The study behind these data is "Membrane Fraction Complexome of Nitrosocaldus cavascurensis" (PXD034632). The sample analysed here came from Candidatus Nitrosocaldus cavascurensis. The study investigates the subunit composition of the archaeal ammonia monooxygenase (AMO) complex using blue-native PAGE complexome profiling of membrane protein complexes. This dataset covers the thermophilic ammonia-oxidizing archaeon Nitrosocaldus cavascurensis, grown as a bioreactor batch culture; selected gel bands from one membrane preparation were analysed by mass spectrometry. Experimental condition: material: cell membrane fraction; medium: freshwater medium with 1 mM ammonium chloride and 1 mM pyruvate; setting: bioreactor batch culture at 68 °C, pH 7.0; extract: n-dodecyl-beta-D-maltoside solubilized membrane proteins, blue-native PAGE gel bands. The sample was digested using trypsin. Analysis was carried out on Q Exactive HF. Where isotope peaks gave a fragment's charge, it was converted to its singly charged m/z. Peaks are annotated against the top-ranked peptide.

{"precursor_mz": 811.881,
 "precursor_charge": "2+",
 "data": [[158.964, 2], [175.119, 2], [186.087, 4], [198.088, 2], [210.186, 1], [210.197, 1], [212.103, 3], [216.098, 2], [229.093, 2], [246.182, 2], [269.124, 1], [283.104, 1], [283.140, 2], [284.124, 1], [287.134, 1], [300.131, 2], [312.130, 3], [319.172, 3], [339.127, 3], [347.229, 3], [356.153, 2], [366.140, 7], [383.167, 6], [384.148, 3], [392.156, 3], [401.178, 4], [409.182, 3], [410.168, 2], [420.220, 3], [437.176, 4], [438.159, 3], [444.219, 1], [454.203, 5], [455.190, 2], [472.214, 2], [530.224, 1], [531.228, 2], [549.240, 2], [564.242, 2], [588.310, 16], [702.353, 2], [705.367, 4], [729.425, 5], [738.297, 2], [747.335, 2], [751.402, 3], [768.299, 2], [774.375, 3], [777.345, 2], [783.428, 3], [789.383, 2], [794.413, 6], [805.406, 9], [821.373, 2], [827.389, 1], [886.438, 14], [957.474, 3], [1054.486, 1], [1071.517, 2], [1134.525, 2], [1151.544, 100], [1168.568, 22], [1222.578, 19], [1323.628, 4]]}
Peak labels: 1151.544 is y12, 1222.578 is y13, 588.310 is y6, 886.438 is y9, 383.167 is b4-H2O, 454.203 is b5-H2O, 186.087 is b2, 401.178 is b4, 1323.628 is y14, 957.474 is y10, 384.148 is b4-NH3, 212.103 is internal NP, 420.220 is y4, 319.172 is y3, 283.140 is internal NPA, 300.131 is b3, 216.098 is internal NT, 472.214 is b5, 564.242 is internal PN(-nh3)APSN, 455.190 is b5-NH3, 1134.525 is y12-NH3, 229.093 is internal NN, 789.383 is y8, 702.353 is y7, 198.088 is internal NT-H2O, 175.119 is y1, 1054.486 is y11, 269.124 is internal NTA-H2O, 444.219 is a5, 283.104 is b3-NH3, 287.134 is internal NTA
Proposed sequence: ANNTAPN(-nh3)APSNPATGSR
Confidence: 0.65
Close rivals: none of these (prob. 0.35)
Precursor neutral mass: 1621.747 Da